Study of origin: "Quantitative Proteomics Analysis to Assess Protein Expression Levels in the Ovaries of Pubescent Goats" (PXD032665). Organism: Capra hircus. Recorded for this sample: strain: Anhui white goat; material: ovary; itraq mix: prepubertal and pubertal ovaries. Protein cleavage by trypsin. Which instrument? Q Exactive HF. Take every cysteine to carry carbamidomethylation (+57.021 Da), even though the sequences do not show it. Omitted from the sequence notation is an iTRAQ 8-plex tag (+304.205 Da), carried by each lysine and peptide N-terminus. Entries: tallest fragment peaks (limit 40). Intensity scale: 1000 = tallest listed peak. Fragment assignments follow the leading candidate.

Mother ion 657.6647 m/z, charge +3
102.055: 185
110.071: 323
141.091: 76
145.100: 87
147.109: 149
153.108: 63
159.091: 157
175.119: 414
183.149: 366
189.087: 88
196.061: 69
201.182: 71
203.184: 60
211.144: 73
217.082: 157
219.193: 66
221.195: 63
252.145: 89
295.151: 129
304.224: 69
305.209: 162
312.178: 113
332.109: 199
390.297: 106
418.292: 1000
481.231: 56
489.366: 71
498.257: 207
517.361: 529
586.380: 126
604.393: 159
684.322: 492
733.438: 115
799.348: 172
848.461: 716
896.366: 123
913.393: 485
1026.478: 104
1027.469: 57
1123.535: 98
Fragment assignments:
  175.119 y1 +R
  312.178 y2 +H
  498.257 y3 +W
  684.322 y5 +GE
  799.348 y6 +D
  913.393 y7 +N
  1026.478 y8 +I
  1123.535 y9 +P
  418.292 b1 +L
  517.361 b2 +V
  604.393 b3 +S
  733.438 b4 +E
  848.461 b5 +D
  295.151 y2-NH3
  481.231 y3-NH3
  896.366 y7-NH3
  586.380 b3-H2O
  390.297 a1
  489.366 a2
  183.149 int(PI-CO)
  189.087 int(SE-CO)
  211.144 int(PI)
  217.082 int(SE)
  332.109 int(SED)
  102.055 imm(E)
  110.071 imm(H)
  159.091 imm(W)
Ranking: {"LVSEDPINDGEWHR": "secure"}
Monoisotopic mass: 1969.9801 Da | Neutral mass: 1969.972 Da | Residues the ladder does not order: G10-E11